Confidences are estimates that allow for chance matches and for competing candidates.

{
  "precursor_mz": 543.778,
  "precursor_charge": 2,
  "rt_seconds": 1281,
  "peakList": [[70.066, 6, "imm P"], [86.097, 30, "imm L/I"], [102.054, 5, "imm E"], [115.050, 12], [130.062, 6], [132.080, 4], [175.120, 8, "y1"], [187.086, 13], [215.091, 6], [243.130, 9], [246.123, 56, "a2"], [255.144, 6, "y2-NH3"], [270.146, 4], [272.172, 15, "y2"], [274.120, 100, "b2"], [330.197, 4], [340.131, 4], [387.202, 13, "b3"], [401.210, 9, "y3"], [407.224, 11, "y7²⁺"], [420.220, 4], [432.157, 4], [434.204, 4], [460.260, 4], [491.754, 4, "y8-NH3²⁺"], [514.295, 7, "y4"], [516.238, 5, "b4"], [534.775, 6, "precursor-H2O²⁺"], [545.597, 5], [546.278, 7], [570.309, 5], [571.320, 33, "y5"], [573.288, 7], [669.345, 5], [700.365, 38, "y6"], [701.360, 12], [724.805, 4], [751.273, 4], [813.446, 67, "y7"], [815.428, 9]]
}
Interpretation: SWLEGLEPR
ID confidence: confident
Modified residues: none; Elemental formula: C49H75N13O15; Explained intensity: 76%; Bond coverage: 7 of 8; Protein: Arginine deiminase (arcA, Q88P52); Position in protein: 109-117; Species: Pseudomonas putida; Stretches of unproven order: S1-W2

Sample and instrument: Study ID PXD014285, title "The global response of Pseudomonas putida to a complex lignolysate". The sample was sourced from Pseudomonas putida KT2440. Experimental condition: strain: KT2440; material: cell pellet; time: 10 hours. The protein sample was treated with trypsin for digestion. The experiment used 6550 iFunnel Q-TOF LC/MS as its mass spectrometer.